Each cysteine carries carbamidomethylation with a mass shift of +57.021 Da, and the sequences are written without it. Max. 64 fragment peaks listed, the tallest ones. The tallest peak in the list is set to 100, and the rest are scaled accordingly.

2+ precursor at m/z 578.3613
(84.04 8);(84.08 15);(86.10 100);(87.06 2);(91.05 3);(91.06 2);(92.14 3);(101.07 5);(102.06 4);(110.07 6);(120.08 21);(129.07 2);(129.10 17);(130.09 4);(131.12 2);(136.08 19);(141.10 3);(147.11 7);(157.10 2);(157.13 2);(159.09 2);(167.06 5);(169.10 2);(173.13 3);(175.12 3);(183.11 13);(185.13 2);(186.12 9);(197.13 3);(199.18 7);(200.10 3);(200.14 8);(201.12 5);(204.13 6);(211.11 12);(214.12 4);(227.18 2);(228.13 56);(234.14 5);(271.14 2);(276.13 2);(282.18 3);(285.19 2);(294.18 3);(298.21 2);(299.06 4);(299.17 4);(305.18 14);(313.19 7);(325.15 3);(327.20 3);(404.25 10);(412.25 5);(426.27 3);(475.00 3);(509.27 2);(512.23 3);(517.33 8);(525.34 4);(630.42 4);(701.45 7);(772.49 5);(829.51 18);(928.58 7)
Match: LNVGAAIIVTGK
Posterior probability: 99%
Competing matches: nothing close
Elemental formula: C52H94N14O15 | Calculated mass: 1154.7023 Da | Bond coverage: 10 of 11 | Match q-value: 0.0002 | Source protein: Asparagine--tRNA ligase (asnS, C7G8Y0) | Protein positions: 67-78 | Observed mass: 1154.708 Da | Order not fixed by the main ion series: L1-N2
Marked peaks: imm K-NH3 (84.08) | imm L/I (86.10) | imm N (87.06) | GA-CO internal (101.07) | GA internal (129.07) | y1-H2O (129.10) | y1-NH3 (130.09) | y1 (147.11) | VG internal (157.10) | AI-CO internal (157.13) | VT-CO internal (173.13) | VT-H2O internal (183.11) | AI internal (185.13) | y2-H2O (186.12) | II-CO internal (199.18) | GAA internal (200.10) | a2 (200.14) | VT internal (201.12) | y2 (204.13) | b2-NH3 (211.11) | NV internal (214.12) | II internal (227.18) | b2 (228.13) | NVG internal (271.14) | AII internal (298.21) | VGAA internal (299.17) | y3 (305.18) | GAAI internal (313.19) | b3 (327.20) | y4 (404.25) | b6-NH3 (509.27) | y5 (517.33) | y6 (630.42) | y7 (701.45) | y8 (772.49) | y9 (829.51) | y10 (928.58)

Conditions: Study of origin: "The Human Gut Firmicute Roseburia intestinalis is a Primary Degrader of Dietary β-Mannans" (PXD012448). Organism(s): Roseburia intestinalis L1-82. Sample conditions: strain: L1-82; genome: PRJNA30005; medium: YCFA with 0.5% acetylated galactoglucomannan; time: mid-exponential phase. The peptides come from proteins digested with trypsin. Spectra were acquired by HCD fragmentation; the instrument was Q Exactive.